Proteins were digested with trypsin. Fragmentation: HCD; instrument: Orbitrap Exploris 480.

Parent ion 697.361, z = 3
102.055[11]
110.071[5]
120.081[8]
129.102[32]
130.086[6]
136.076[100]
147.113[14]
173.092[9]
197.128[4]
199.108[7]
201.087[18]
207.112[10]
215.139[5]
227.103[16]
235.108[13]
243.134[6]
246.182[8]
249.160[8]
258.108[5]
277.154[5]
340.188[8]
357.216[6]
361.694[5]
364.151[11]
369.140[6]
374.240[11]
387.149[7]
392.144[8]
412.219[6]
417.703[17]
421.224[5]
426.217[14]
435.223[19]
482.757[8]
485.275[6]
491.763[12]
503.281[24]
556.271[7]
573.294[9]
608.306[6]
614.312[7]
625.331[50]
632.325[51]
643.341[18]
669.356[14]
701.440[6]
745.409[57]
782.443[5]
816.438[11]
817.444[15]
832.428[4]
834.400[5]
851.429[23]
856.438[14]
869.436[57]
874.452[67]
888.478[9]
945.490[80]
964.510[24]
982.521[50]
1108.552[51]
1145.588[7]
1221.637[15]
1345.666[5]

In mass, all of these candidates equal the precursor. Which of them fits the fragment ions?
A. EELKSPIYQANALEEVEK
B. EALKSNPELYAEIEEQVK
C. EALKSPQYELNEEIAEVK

Candidate B. Matched b and y ion counts: 2 for A, 19 for B and 5 for C.

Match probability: 99%
Assignments:
a1 102.055
y1-H2O 129.102
y1-NH3 130.086
Y immonium 136.076
y1 147.113
a2 173.092
int(PE-CO) 199.108
b2 201.087
int(YA-CO) 207.112
int(EL-CO) 215.139
int(PE) 227.103
int(YA) 235.108
int(EL) 243.134
y2 246.182
int(LY-CO) 249.160
int(EQ) 258.108
int(LY) 277.154
int(PEL) 340.188
y3-NH3 357.216
b7-H2O²⁺ 361.694
int(YAE) 364.151
int(EEQ-H2O) 369.140
y3 374.240
int(EEQ) 387.149
b8-H2O²⁺ 426.217
b8²⁺ 435.223
b9-H2O²⁺ 482.757
y4-H2O 485.275
b9²⁺ 491.763
y4 503.281
b10²⁺ 573.294
y5-H2O 614.312
b6-H2O 625.331
y5 632.325
b6 643.341
y6 745.409
b8-H2O 851.429
y7-H2O 856.438
b8 869.436
y7 874.452
y8 945.490
b9-H2O 964.510
b9 982.521
y9 1108.552
b10 1145.588
y10 1221.637
b12 1345.666